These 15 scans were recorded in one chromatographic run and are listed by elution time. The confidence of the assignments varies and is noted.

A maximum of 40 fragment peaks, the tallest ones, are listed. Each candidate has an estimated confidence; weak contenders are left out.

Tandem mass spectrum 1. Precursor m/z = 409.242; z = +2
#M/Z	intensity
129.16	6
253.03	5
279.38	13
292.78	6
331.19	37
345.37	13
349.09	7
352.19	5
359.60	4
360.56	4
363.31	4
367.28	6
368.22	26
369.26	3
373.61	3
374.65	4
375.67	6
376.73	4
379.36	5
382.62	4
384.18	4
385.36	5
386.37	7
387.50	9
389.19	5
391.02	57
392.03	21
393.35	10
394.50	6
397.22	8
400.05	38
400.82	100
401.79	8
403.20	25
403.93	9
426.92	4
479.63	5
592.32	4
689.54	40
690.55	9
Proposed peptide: KPLSTSGK (prob. 0.95)
Peak labels: 592.32 [y6], 689.54 [y7], 345.37 [y7^2], 129.16 [y1-H2O], 400.05 [precursor-H2O^2], 690.55 [y7 M+1]

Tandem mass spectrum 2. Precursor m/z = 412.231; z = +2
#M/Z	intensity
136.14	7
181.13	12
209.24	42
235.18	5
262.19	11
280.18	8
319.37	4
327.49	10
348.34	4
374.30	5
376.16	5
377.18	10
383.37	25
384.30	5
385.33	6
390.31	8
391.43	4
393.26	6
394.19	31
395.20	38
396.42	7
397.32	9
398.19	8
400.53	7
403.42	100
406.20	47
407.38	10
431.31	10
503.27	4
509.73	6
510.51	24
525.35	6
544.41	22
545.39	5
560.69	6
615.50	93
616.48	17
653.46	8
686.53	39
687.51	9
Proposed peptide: HAAIQQR (prob. 0.95)
Peak labels: 431.31 [y3], 544.41 [y4], 615.50 [y5], 686.53 [y6], 209.24 [b2], 280.18 [b3], 393.26 [b4], 262.19 [b3-H2O], 503.27 [b5-H2O], 181.13 [a2], 403.42 [precursor-H2O^2], 545.39 [y4 M+1], 616.48 [y5 M+1], 687.51 [y6 M+1]

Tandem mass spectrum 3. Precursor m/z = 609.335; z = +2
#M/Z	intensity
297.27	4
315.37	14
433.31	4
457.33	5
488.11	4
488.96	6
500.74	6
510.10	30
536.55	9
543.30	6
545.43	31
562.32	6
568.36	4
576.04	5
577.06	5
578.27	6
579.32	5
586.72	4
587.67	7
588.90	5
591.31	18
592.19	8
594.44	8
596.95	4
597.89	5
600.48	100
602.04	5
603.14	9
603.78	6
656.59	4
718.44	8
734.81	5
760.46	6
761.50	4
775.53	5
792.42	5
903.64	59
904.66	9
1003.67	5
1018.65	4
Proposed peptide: RFEEGVGKPAK (prob. 0.99)
Peak labels: 315.37 [y3], 656.59 [y7], 433.31 [b3], 562.32 [b4], 718.44 [b6], 775.53 [b7], 903.64 [b8], 536.55 [b10^2], 297.27 [y3-H2O], 545.43 [b4-NH3], 600.48 [precursor-H2O^2], 904.66 [b8 M+1]

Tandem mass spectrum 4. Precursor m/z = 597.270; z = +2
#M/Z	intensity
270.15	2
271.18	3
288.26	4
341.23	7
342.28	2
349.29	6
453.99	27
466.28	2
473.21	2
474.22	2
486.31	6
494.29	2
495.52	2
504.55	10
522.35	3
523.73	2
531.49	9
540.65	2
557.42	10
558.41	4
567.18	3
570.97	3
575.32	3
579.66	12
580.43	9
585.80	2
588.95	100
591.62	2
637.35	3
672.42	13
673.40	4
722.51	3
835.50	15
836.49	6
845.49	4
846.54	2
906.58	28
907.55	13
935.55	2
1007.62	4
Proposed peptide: WTAYDAHSSR (prob. 0.99)
Peak labels: 349.29 [y3], 486.31 [y4], 557.42 [y5], 672.42 [y6], 835.50 [y7], 906.58 [y8], 453.99 [y8^2], 1007.62 [y9], 504.55 [y9^2], 288.26 [b2], 522.35 [b4], 637.35 [b5], 845.49 [b7], 270.15 [b2-H2O], 341.23 [b3-H2O], 494.29 [a4], 558.41 [y5 M+1], 673.40 [y6 M+1], 836.49 [y7 M+1], 846.54 [b7 M+1], 907.55 [y8 M+1]

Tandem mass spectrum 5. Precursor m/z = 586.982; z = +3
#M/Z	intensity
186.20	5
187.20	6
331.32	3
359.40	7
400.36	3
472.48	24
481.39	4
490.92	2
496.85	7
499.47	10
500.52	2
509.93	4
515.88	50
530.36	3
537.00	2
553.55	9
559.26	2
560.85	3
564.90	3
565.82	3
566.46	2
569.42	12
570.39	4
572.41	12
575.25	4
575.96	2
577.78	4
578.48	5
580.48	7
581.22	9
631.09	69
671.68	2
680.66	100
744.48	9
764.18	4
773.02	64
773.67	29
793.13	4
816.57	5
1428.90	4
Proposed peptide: TLGKVTSEPEAVSERR (prob. 0.99)
Peak labels: 331.32 [y2], 359.40 [y6^2], 472.48 [y8^2], 537.00 [y9^2], 580.48 [y10^2], 631.09 [y11^2], 680.66 [y12^2], 744.48 [y13^2], 496.85 [y13^3], 773.02 [y14^2], 515.88 [y14^3], 553.55 [y15^3], 400.36 [b4], 499.47 [b5], 816.57 [b8], 1428.90 [b14], 793.13 [b15^2], 530.36 [y4-NH3], 671.68 [y12-H2O^2], 764.18 [y14-H2O^2], 481.39 [b5-H2O], 187.20 [a2], 581.22 [precursor-H2O^3], 500.52 [b5 M+1]

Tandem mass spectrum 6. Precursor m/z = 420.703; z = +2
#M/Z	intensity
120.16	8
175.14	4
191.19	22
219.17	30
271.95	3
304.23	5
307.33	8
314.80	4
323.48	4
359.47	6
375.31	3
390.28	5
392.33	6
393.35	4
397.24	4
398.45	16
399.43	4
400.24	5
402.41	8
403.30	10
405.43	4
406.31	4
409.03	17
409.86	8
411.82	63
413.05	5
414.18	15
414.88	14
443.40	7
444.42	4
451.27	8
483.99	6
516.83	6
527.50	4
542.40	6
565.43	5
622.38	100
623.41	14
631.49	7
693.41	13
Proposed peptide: FAGNFER (prob. 0.99)
Peak labels: 175.14 [y1], 304.23 [y2], 451.27 [y3], 565.43 [y4], 622.38 [y5], 693.41 [y6], 219.17 [b2], 390.28 [b4], 191.19 [a2], 411.82 [precursor-H2O^2], 623.41 [y5 M+1]

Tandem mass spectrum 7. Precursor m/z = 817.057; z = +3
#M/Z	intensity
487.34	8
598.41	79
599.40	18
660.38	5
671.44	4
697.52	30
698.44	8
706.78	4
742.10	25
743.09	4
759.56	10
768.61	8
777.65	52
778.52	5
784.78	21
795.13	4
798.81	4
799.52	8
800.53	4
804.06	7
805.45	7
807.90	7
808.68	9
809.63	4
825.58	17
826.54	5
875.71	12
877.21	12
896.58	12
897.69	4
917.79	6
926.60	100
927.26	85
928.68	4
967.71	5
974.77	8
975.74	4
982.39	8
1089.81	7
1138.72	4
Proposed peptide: AGTQEPSPDPTTASAAAAQVPDGGPR (prob. 0.90)
Peak labels: 598.41 [y6], 697.52 [y7], 825.58 [y8], 896.58 [y9], 967.71 [y10], 487.34 [b5], 671.44 [b7], 742.10 [b16^2], 777.65 [b17^2], 877.21 [b19^2], 926.60 [b20^2], 1089.81 [b24^2], 804.06 [b18-H2O^2], 768.61 [b17-H2O^2 or b8], 599.40 [y6 M+1], 698.44 [y7 M+1], 826.54 [y8 M+1], 897.69 [y9 M+1]

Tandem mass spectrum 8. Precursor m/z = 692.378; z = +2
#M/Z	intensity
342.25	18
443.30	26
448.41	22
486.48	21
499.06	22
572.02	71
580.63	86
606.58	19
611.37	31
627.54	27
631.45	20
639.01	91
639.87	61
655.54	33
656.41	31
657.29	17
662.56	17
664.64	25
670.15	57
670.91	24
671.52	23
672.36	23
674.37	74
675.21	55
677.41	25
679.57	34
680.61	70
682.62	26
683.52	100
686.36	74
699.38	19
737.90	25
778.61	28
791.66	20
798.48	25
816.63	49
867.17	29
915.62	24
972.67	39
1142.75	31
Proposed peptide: LQGLGHFQNTIR (prob. 0.90)
Peak labels: 631.45 [y5], 778.61 [y6], 915.62 [y7], 972.67 [y8], 1142.75 [y10], 572.02 [y10^2], 606.58 [b6], 486.48 [y4-NH3], 683.52 [precursor-H2O^2]

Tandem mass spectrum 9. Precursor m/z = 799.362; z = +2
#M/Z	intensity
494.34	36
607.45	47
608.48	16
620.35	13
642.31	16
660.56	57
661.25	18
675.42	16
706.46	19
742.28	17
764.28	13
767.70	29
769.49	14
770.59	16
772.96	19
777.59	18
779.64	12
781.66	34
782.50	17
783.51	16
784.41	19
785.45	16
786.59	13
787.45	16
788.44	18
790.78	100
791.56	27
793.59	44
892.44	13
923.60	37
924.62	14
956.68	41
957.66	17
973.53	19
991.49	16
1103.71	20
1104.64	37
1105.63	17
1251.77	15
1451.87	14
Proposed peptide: DYSEM[+15.9949]YSVIM[+15.9949]TVK (prob. 0.99)
Peak labels: 494.34 [y4], 607.45 [y5], 706.46 [y6], 793.59 [y7], 956.68 [y8], 1103.71 [y9], 660.56 [y11^2], 642.31 [b5], 892.44 [b7], 991.49 [b8], 1104.64 [b9], 787.45 [b6-H2O], 973.53 [b8-H2O], 790.78 [precursor-H2O^2], 608.48 [y5 M+1], 957.66 [y8 M+1], 1105.63 [b9 M+1]

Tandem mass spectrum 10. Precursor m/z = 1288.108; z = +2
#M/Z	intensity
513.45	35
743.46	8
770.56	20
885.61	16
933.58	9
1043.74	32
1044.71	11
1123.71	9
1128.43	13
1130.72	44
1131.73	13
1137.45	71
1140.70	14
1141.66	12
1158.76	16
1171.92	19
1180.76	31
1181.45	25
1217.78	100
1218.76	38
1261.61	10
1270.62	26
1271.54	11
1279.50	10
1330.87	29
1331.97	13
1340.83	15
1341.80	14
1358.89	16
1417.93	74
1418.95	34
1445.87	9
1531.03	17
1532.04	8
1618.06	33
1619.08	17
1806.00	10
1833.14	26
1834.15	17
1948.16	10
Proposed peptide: TNSPDLDSQSLSLSSGTDQEPLQR (prob. 0.99)
Peak labels: 513.45 [y4], 770.56 [y6], 885.61 [y7], 1043.74 [y9], 1130.72 [y10], 1217.78 [y11], 1330.87 [y12], 1417.93 [y13], 1531.03 [y14], 1618.06 [y15], 1833.14 [y17], 1948.16 [y18], 1137.45 [y21^2], 1180.76 [y22^2], 743.46 [b7], 1158.76 [b11], 1358.89 [b13], 1445.87 [b14], 1806.00 [b18], 1128.43 [y21-H2O^2], 1171.92 [y22-H2O^2], 1140.70 [b11-H2O], 1340.83 [b13-H2O], 1279.50 [precursor-H2O^2], 1044.71 [y9 M+1], 1131.73 [y10 M+1], 1218.76 [y11 M+1], 1331.97 [y12 M+1], 1418.95 [y13 M+1], 1532.04 [y14 M+1], 1619.08 [y15 M+1], 1834.15 [y17 M+1]

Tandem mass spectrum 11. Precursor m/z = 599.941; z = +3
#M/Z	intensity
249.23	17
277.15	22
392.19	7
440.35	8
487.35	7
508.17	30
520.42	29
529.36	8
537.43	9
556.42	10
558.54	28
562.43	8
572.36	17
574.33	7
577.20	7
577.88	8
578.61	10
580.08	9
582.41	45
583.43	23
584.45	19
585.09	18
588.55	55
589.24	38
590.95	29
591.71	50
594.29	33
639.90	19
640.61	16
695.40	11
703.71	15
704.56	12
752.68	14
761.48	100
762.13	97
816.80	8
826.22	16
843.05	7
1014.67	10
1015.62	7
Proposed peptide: FEDQYTPTIEDFHR (prob. 0.99)
Peak labels: 574.33 [y4], 1014.67 [y8], 558.54 [y9^2], 639.90 [y10^2], 761.48 [y12^2], 826.22 [y13^2], 277.15 [b2], 392.19 [b3], 520.42 [b4], 556.42 [y4-H2O], 752.68 [y12-H2O^2], 249.23 [a2], 508.17 [y8^2 or y12^3], 703.71 [y5 or y11^2], 594.29 [precursor-H2O^3], 1015.62 [y8 M+1]

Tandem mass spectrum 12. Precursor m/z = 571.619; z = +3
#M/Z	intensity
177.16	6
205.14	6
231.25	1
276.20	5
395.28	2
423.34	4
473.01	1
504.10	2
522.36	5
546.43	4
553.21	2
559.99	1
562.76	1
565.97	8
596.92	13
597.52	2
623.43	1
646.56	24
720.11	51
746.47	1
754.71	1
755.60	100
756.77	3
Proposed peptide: EEM[+15.9949]ELTLVGLQYSGK (prob. 0.60)
Peak labels: 755.60 [b13^2]

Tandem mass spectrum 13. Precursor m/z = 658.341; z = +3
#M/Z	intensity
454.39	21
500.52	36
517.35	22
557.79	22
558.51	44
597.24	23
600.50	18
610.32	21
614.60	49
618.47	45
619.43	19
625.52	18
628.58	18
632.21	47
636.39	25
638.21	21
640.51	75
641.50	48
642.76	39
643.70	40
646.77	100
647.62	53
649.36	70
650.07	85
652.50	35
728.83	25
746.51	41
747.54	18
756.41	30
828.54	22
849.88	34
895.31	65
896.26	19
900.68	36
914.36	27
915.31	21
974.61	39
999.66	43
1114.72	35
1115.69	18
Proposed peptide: GPETSSLDLVDIQTQLEK (prob. 0.90)
Peak labels: 517.35 [y4], 618.47 [y5], 746.51 [y6], 974.61 [y8], 900.68 [b9], 999.66 [b10], 500.52 [b10^2], 1114.72 [b11], 557.79 [b11^2], 614.60 [b12^2], 728.83 [b14^2], 849.88 [b16^2], 914.36 [b17^2], 600.50 [y5-H2O], 454.39 [b5-H2O], 652.50 [precursor-H2O^3], 619.43 [y5 M+1], 747.54 [y6 M+1], 1115.69 [b11 M+1]

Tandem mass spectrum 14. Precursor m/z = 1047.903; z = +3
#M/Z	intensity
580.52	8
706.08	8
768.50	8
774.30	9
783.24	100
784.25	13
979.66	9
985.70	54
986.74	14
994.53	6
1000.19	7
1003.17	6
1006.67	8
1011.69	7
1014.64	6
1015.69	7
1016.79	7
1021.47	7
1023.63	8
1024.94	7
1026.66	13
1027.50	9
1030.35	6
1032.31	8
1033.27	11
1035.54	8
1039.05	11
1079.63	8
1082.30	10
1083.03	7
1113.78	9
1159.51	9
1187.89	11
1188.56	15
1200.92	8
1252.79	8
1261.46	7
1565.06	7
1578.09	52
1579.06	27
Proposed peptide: LLPWEEGPGPPPPPLPGPLSQPQASALATVK (prob. 0.90)
Peak labels: 985.70 [y10], 1113.78 [y11], 1200.92 [y12], 706.08 [y14^2], 1565.06 [y16], 783.24 [y16^2], 1082.30 [y22^2], 1159.51 [y24^2], 1187.89 [y25^2], 768.50 [b6], 979.66 [b9], 1578.09 [b15], 774.30 [y16-H2O^2], 1024.94 [y21-H2O^2], 986.74 [y10 M+1], 1579.06 [b15 M+1]

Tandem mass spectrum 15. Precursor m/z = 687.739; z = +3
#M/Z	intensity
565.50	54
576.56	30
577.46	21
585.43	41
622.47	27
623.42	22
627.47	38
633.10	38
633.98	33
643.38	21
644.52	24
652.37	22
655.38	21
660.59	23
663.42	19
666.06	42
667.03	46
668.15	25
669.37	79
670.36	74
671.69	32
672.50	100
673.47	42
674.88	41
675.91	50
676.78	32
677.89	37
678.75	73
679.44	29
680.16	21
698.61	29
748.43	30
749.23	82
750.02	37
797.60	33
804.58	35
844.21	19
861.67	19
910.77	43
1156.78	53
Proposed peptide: LVAPLAPDM[+15.9949]QVLVIPLLDK (prob. 0.90)
Peak labels: 585.43 [y5], 698.61 [y6], 797.60 [y7], 910.77 [y8], 749.23 [y13^2], 565.50 [b6], 576.56 [b11^2], 633.10 [b12^2], 844.21 [b16^2], 644.52 [b7-H2O]

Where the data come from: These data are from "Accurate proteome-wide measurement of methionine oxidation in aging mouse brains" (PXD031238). Species of origin: Mus musculus. Enzyme used for proteolysis: trypsin. Spectra from Orbitrap Fusion Lumos, fragmentation method CID. The fragment scans are low resolution (about ±0.5 m/z).